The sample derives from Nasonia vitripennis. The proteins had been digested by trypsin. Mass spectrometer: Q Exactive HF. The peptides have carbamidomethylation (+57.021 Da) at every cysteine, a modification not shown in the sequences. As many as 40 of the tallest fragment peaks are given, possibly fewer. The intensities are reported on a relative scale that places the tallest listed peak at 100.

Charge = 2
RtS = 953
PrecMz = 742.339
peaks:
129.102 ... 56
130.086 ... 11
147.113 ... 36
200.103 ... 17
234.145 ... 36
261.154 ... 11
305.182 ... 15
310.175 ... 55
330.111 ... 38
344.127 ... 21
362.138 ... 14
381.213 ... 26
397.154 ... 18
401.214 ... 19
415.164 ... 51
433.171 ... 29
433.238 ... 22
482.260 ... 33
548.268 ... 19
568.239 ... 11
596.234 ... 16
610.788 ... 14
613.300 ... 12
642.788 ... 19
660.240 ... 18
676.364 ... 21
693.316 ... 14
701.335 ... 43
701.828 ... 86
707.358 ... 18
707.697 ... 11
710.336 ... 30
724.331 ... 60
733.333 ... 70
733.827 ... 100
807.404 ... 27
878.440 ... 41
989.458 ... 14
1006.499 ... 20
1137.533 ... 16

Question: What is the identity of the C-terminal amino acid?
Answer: The residue is lysine (K).

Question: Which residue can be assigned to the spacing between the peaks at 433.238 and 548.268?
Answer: The peaks are 115.030 apart, matching aspartate (D) with residue mass 115.027.

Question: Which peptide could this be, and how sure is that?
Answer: QAM(+15.99)MQAMKDQASK, 0.95

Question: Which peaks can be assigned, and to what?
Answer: 129.102 y1-H2O, 130.086 y1-NH3, 147.113 y1, 200.103 b2, 234.145 y2, 305.182 y3, 330.111 b3-NH3, 433.238 y4, 548.268 y5, 610.788 y11-CH4SO++, 642.788 y11++, 676.364 y6, 710.336 precursor-CH4SO++, 733.333 precursor-H2O++, 733.827 precursor-NH3++, 807.404 y7, 878.440 y8, 1006.499 y9, 1137.533 y10

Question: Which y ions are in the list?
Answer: y1, y2, y3, y4, y5, y6, y7, y8, y9, y10 and y11.

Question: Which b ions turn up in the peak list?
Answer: b2.

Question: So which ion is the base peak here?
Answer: The ion precursor-NH3++ gives the peak at m/z 733.827; it corresponds to the whole peptide after loss of ammonia.

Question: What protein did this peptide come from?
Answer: Troponin T (A0A7M7QA75), residues 164 to 176 (shared; other genes: 1).